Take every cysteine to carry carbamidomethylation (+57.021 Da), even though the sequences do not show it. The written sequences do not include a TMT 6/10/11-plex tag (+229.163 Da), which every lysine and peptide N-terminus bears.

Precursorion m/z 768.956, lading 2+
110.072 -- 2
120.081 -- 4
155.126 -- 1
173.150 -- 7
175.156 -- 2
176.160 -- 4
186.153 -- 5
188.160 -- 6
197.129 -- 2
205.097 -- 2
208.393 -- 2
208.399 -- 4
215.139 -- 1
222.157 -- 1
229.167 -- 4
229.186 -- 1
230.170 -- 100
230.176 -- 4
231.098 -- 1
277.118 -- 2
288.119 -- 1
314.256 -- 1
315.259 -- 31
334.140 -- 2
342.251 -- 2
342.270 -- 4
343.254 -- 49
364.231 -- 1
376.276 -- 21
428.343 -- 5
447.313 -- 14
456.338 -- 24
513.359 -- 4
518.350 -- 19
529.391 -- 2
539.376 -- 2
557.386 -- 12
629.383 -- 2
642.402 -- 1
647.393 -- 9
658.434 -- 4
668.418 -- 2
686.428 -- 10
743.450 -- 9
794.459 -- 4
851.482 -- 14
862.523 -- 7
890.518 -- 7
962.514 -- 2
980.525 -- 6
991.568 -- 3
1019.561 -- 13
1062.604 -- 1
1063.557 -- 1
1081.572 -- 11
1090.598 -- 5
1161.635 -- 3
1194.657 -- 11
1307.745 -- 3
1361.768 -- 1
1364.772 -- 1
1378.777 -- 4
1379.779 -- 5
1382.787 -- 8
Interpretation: IITEGFEAAK
Match confidence: almost certain
Modified residues: only the fixed ones
Elemental formula: C65[13C]8H119N13[15N]2O20
Explained intensity: 84%
Backbone bonds with an ion: 9 of 9
Source protein: T-complex protein 1 subunit zeta (CCT6A, P40227)
Explained peaks:
- 230.170: tag ion
- 343.254: b1
- 315.259: a1
- 456.338: b2
- 376.276: y1
- 518.350: y3
- 851.482: y6
- 447.313: y2
- 1019.561: b7
- 557.386: b3
- 1081.572: y8
- 1194.657: y9
- 686.428: b4
- 743.450: b5
- 647.393: y4
- 890.518: b6
- 862.523: a6
- 980.525: y7
- 1090.598: b8
- 428.343: a2
- 120.081: imm(F)
- 658.434: a4
- 794.459: y5
- 991.568: a7
- 1161.635: b9
- 668.418: b4-H2O
- 539.376: b3-H2O
- 629.383: y4-H2O
- 277.118: int(FE)
- 962.514: y7-H2O
- 529.391: a3
- 205.097: int(GF)
- 197.129: int(IT-H2O)
- 334.140: int(EGF)
- 288.119: int(TEG)
- 1062.604: a8
- 1063.557: y8-H2O
- 231.098: int(TE)
- 215.139: int(IT)

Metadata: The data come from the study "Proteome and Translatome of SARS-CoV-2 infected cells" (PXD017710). The sample originates from Homo sapiens. Sample details: run type: fraction series; material: cells; fraction: 5. The proteins had been digested by trypsin. Setup: Q Exactive HF, HCD.